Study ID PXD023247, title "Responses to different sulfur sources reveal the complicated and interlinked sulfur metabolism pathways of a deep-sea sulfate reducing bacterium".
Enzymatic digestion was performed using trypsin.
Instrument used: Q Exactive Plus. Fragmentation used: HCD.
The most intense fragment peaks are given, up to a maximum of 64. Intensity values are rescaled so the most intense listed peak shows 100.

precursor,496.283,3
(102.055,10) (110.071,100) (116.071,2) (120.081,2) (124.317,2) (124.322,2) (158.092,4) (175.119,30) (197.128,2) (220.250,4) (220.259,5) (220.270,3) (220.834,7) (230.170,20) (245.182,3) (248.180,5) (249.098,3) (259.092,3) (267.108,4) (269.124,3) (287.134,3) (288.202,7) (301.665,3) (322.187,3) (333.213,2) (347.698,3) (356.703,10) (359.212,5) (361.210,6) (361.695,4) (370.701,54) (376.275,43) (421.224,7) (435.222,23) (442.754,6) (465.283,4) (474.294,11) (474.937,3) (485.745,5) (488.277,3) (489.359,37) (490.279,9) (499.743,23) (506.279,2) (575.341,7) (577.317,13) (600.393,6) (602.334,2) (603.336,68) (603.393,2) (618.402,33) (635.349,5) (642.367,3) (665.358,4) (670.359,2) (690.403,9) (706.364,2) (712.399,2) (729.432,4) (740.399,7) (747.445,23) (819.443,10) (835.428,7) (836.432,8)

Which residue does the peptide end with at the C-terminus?
It is lysine (K).

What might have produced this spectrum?
[TMT6plex]-MLEHEELK[TMT6plex] (0.99)

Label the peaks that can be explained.
Imm-E: 102.055
Imm-H: 110.071
intact tag: 230.170
y2++: 245.182
int. EH-H2O: 249.098
int. EE: 259.092
int. EH: 267.108
a1+: 333.213
b1+: 361.210
b4-H2O++: 361.695
b4++: 370.701
y1+: 376.275
b5++: 435.222
y5++: 442.754
b2+: 474.294
y2+: 489.359
prec-H2O+++: 490.279
b6++: 499.743
a3+: 575.341
y3-H2O+: 600.393
b3+: 603.336
y3+: 618.402
a4+: 712.399
y4-H2O+: 729.432
b4+: 740.399
y4+: 747.445

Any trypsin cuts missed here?
It has none.

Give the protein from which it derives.
Type IV pili twitching motility protein PilT (DQK91_14975, A0A6P1ZDP4), residues 42 to 49.